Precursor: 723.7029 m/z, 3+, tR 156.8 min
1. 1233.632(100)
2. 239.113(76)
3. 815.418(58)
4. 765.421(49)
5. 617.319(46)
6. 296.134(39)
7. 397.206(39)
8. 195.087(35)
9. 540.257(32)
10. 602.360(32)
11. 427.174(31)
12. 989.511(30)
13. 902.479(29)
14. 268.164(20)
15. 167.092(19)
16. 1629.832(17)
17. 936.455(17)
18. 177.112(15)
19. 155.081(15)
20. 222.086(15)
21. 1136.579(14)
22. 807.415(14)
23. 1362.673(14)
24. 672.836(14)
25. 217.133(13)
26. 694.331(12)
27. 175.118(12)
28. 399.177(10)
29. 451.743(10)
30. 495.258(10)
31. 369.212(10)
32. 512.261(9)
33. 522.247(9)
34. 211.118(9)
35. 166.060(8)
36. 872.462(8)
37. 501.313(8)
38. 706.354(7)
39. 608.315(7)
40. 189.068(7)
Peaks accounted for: y1+ 175.118 | y4+ 501.313 | y5+ 602.360 | y6+ 765.421 | y7+ 902.479 | y7++ 451.743 | y8+ 989.511 | y8++ 495.258 | y9+ 1136.579 | y10+ 1233.632 | y10++ 617.319 | y11+ 1362.673 | y14+ 1629.832 | y14++ 815.418 | b2+ 239.113 | b3+ 296.134 | b4+ 427.174 | b5+ 540.257 | b7+ 694.331 | b8+ 807.415 | b9+ 936.455 | y10-H2O++ 608.315 | y11-H2O++ 672.836 | b5-H2O+ 522.247 | a2+ 211.118 | a4+ 399.177 | a5+ 512.261 | internal PG 155.081 | internal HG-CO 167.092 | internal GM 189.068 | internal HG 195.087 | internal LPG 268.164 | internal PGLE 397.206
ID: THGMLPGLEPFSHYTLNVR (99%)
Mods: none; Precursor mass error: +1.5 ppm; Intensity explained: 92%; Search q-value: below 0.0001; Measured neutral mass: 2168.087 Da; Order taken from the database: T1-H2, P6-G7, L16-V18

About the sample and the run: Species listed for the study: Macaca mulatta and Rattus norvegicus. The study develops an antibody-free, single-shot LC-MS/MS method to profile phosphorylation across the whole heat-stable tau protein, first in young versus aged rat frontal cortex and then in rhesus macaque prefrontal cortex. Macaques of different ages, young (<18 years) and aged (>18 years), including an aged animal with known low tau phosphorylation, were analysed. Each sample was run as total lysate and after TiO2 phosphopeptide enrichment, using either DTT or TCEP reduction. Cleavage enzyme: trypsin. MS used: Q Exactive.